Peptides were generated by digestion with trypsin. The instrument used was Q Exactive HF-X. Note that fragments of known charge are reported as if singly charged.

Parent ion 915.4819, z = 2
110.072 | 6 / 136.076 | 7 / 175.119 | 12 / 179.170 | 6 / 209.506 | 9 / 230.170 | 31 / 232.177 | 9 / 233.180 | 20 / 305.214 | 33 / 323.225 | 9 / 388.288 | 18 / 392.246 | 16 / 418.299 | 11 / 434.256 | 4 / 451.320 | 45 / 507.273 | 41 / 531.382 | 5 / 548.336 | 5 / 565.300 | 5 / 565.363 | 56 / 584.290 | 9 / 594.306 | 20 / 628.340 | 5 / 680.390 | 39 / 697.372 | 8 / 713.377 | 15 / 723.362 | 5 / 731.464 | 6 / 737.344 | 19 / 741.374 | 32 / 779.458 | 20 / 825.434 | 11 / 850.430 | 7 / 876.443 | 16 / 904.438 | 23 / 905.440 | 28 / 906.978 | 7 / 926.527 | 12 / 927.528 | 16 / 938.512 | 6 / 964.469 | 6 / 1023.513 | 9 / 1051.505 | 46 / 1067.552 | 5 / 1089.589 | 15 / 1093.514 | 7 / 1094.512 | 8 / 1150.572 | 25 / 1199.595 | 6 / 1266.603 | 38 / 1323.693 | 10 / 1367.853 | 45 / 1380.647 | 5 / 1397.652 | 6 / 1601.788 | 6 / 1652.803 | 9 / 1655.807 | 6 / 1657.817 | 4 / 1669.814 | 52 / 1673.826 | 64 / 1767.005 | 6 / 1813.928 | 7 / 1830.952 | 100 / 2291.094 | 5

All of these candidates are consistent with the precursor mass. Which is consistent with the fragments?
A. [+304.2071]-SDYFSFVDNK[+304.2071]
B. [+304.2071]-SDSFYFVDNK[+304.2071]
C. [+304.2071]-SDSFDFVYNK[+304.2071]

[+304.2071]-SDSFYFVDNK[+304.2071], candidate B.

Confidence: 99%
What each peak is:
136.076,imm(Y)
305.214,whole tag
392.246,b1
451.320,y1
507.273,b2
548.336,y2-17
565.363,y2
594.306,b3
680.390,y3
713.377,a4
723.362,b4-18
741.374,b4
779.458,y4
876.443,a5
904.438,b5
926.527,y5
1023.513,a6
1051.505,b6
1089.589,y6
1150.572,b7
1323.693,y8